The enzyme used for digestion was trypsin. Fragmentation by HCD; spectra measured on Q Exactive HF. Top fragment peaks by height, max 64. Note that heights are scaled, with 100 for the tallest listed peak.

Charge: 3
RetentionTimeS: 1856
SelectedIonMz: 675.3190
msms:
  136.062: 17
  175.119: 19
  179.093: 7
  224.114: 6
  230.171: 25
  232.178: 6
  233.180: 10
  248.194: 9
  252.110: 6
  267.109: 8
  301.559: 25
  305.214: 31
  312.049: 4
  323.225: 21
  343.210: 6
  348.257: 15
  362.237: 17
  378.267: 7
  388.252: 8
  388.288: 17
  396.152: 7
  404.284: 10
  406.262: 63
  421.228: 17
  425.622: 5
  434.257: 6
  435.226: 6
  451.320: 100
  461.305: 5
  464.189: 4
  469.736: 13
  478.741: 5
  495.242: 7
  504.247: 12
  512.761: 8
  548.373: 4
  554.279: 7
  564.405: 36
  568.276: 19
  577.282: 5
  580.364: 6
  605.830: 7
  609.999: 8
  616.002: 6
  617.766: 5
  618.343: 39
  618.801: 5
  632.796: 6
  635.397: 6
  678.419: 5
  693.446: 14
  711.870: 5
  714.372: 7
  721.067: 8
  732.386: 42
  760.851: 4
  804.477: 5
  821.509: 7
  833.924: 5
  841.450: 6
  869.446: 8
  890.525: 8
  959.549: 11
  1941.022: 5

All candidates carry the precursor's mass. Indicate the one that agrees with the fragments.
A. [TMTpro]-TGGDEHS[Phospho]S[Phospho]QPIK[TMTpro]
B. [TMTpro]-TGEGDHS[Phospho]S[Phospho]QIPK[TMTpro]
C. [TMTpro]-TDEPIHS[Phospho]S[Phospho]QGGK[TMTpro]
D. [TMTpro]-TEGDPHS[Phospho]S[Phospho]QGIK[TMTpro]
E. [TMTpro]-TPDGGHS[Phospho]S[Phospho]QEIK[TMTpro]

(E)

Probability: 99%
Assigned peaks: y1 = 451.320 | y2 = 564.405 | y3 = 693.446 | y4 = 821.509 | b1 = 406.262 | b3 = 618.343 | b5 = 732.386 | b6 = 869.446 | b6(2+) = 435.226 | y4-NH3 = 804.477 | y5-H3PO4 = 890.525 | y11-H3PO4(2+) = 760.851 | b5-H2O = 714.372 | b7-H3PO4(2+) = 469.736 | a1 = 378.267 | a6 = 841.450 | internal-GGH = 252.110 | internal-PDGGH = 464.189 | whole tag = 305.214